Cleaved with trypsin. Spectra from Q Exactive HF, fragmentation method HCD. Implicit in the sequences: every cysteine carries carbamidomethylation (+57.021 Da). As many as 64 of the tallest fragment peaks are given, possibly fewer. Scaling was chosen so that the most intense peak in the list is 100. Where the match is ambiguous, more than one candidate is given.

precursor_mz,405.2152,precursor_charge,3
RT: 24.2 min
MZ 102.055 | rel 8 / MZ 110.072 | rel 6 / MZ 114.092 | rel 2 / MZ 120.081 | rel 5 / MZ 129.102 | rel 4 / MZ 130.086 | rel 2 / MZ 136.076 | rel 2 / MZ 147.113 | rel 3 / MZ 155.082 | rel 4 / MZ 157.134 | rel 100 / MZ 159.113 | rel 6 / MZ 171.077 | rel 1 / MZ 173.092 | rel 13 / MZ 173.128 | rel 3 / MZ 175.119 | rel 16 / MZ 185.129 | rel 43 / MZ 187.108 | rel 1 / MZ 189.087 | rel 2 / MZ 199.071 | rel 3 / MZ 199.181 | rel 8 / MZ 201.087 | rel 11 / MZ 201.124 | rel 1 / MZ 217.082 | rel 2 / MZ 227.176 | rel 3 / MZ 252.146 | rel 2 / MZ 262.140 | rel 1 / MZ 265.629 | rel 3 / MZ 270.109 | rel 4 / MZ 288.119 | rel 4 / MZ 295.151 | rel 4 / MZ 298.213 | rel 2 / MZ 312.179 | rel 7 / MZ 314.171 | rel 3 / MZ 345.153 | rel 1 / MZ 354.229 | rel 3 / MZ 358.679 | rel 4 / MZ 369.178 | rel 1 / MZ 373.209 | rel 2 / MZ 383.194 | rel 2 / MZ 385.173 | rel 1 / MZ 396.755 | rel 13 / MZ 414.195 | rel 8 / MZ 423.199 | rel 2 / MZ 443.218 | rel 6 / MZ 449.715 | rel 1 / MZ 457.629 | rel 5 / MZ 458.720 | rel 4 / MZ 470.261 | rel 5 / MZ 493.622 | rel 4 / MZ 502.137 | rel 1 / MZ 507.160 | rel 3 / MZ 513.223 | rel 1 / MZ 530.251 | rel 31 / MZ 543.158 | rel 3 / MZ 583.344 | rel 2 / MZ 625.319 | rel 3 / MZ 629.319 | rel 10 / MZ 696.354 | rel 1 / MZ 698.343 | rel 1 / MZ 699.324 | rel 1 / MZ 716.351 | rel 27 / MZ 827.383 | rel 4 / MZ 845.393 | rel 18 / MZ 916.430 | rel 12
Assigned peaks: y1 = 175.119, y2 = 312.179, y3 = 443.218, y4 = 530.251, y4^2+ = 265.629, y5 = 629.319, y6 = 716.351, y6^2+ = 358.679, y7 = 845.393, y7^2+ = 423.199, y8 = 916.430, y8^2+ = 458.720, b2 = 185.129, b3 = 298.213, y2-17 = 295.151, y4-17 = 513.223, y6-18 = 698.343, y6-17 = 699.324, y7-18 = 827.383, y7-18^2+ = 414.195, y8-18^2+ = 449.715, a2 = 157.134, SV-28 internal = 159.113, AE-28 internal = 173.092, SV internal = 187.108, ES-28 internal = 189.087, ES-18 internal = 199.071, IL-28 internal = 199.181, AE internal = 201.087, ES internal = 217.082, IL internal = 227.176, AES-18 internal = 270.109, AES internal = 288.119, LAE internal = 314.171, E immonium = 102.055, H immonium = 110.072
Interpretation: AILAESVSMHR (0.99)
Precursor error: -3.9 ppm; Explained intensity: 82%; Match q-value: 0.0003